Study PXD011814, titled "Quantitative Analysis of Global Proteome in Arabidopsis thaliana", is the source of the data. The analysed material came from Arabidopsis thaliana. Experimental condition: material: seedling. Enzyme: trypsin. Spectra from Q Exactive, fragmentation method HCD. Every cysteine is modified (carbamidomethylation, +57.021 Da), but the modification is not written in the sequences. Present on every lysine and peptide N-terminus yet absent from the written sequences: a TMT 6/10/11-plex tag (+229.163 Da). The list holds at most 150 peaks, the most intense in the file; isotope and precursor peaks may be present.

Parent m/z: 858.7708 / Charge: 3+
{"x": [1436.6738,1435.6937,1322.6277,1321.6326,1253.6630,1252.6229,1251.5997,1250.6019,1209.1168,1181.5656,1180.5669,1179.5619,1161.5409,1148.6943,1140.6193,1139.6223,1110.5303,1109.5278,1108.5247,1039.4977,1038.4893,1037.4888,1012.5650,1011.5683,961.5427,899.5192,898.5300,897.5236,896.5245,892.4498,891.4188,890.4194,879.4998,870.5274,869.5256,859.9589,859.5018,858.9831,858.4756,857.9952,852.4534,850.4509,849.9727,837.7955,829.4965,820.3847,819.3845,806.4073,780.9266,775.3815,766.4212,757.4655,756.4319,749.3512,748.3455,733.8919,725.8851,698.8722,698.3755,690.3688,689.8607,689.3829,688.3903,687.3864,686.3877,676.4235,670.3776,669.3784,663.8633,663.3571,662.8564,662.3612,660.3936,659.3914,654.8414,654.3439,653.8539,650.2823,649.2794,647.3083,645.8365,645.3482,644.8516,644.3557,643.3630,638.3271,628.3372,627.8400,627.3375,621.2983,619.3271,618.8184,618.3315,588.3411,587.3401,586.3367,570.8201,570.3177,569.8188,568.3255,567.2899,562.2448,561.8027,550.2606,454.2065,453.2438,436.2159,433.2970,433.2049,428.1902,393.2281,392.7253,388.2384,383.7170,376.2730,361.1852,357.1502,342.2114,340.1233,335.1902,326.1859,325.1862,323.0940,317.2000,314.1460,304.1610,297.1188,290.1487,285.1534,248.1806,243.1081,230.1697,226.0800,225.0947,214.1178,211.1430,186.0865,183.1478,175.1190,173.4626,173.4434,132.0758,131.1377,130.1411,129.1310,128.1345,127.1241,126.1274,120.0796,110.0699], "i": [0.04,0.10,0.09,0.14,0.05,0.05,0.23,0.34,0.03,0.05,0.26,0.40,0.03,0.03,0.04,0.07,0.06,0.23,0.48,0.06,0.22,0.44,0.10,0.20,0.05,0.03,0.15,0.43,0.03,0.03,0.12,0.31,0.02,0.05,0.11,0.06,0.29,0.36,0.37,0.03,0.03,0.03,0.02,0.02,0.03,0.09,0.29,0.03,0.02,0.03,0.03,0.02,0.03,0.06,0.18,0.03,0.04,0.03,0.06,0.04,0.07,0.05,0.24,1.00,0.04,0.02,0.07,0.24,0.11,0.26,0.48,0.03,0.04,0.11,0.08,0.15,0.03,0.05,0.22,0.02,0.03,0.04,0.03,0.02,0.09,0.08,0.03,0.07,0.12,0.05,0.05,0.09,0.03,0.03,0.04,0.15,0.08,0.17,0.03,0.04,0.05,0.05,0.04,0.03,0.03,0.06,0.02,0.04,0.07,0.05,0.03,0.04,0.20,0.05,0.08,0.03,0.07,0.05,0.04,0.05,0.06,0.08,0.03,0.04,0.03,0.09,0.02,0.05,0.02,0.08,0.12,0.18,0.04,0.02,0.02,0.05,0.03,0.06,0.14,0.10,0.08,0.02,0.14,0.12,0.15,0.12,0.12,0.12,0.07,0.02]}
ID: SAPTTPINQNAAAAFAAVSEEER (almost certain)
Modified residues: only the fixed ones
Elemental formula: C107[13C]4H177N30[15N]O39
Calculated mass: 2573.2924 Da
Backbone bonds with an ion: 20 of 22
Assigned peaks: y1 (175.1190), y2 (304.1610), y3 (433.2049), y4 (562.2448), y5 (649.2794), y6 (748.3455), y7 (819.3845), y8 (890.4194), y9 (1037.4888), y10 (1108.5247), y11 (1179.5619), y12 (1250.6019), y13 (1321.6326), y14 (1435.6937), b1 (317.2000), b2 (388.2384), b4 (586.3367), b5 (687.3864), b7 (897.5236), b8 (1011.5683), b9 (1139.6223), b10 (1253.6630), y11-H2O (1161.5409), b4-H2O (568.3255), b5-H2O (669.3784), b6-H2O (766.4212), a5 (659.3914), a7 (869.5256), int PI-CO (183.1478), int NA (186.0865), int PI (211.1430), int AAA (214.1178), int NQ (243.1081), int AAAA (285.1534), int AAF (290.1487), int QNA (314.1460), int PIN (325.1862), int NQN (357.1502), int AAAF (361.1852), int NQNA (428.1902), int PINQ (453.2438), int PINQN (567.2899), int PINQNA (638.3271), F immonium (120.0796), tag ion (230.1697), reporter ion (126.1274), reporter ion (127.1241), reporter ion (128.1345), reporter ion (129.1310), reporter ion (130.1411), reporter ion (131.1377), b4 isotope (587.3401), y5 isotope (650.2823), a5 isotope (660.3936), b5-H2O isotope (670.3776), b5 isotope (688.3903), y6 isotope (749.3512), y7 isotope (820.3847), a7 isotope (870.5274), y8 isotope (891.4188), b7 isotope (898.5300), b8 isotope (1012.5650), y9 isotope (1038.4893), y9 2nd isotope (1039.4977), y10 isotope (1109.5278), y10 2nd isotope (1110.5303), b9 isotope (1140.6193), y11 isotope (1180.5669), y11 2nd isotope (1181.5656), y12 isotope (1251.5997), y13 isotope (1322.6277)